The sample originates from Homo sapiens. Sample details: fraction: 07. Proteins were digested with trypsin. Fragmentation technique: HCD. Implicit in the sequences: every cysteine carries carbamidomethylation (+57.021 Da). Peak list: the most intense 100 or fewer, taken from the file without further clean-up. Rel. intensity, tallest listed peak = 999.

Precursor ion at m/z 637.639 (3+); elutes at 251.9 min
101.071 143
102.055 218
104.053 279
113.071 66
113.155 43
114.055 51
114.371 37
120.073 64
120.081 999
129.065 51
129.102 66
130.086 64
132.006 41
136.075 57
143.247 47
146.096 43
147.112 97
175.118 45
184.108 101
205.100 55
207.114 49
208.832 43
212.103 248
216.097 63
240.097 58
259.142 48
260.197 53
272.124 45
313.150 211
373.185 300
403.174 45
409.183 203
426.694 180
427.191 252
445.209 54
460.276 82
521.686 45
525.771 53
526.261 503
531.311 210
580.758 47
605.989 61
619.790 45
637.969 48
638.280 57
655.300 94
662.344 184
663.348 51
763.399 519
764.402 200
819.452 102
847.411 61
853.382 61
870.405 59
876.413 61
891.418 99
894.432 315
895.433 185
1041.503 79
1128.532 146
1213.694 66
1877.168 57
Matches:
* [+42.0106]-NATNVEQAFMTMAAEIK (99%)
Modified residues: acetylation on the N-terminus
Intensity explained: 52%
Order not shown by the fragments: N1-A8, A14-E15
Peaks accounted for: immonium Q (101.071), immonium E (102.055), immonium M (104.053), immonium F (120.081), a1 (129.065), y1-18 (129.102), y1-17 (130.086), y1 (147.112), internal TN (216.097), y2 (260.197), internal AAE (272.124), y4 (460.276), y5 (531.311), y6 (662.344), y6 13C (663.348), y7 (763.399), y7 13C (764.402), b8-17 (853.382), b8 (870.405), y8-18 (876.413), y8 (894.432), y8 13C (895.433), y9 (1041.503)